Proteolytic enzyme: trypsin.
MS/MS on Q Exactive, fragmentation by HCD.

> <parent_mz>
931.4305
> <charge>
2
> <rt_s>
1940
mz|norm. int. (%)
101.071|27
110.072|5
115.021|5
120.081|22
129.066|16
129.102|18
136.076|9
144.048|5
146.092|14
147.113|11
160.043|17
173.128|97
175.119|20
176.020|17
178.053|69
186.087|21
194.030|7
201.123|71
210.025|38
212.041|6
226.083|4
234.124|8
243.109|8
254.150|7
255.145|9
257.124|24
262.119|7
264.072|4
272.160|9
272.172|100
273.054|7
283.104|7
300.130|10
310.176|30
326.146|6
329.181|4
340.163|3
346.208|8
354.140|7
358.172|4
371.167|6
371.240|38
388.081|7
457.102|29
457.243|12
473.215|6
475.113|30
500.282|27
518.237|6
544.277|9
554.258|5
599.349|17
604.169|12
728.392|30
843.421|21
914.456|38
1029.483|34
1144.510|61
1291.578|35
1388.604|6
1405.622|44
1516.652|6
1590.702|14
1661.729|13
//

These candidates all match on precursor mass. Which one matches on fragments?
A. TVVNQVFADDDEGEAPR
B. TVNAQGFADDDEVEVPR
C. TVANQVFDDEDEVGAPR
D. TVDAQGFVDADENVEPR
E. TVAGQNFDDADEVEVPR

E (TVAGQNFDDADEVEVPR). Per candidate, the matched b and y ions number 5 for A, 12 for B, 6 for C, 6 for D and 18 for E.

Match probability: 99%
Explained peaks: 272.172 y2, 173.128 a2, 201.123 b2, 1144.510 y10, 1405.622 y12, 371.240 y3, 914.456 y8, 1291.578 y11, 1029.483 y9, 728.392 y6, 500.282 y4, 101.071 immonium Q, 257.124 internal-AGQ, 120.081 immonium F, 186.087 internal-GQ, 843.421 y7, 175.119 y1, 599.349 y5, 129.066 internal-AG, 1590.702 b15, 1661.729 y15, 457.243 b5, 300.130 internal-GQN, 255.145 y2-NH3, 272.160 b3, 234.124 internal-NF-CO, 243.109 internal-QN, 262.119 internal-NF, 254.150 b3-H2O, 1516.652 y13-NH3, 371.167 internal-AGQN, 1388.604 y12-NH3, 554.258 b6-NH3, 329.181 b4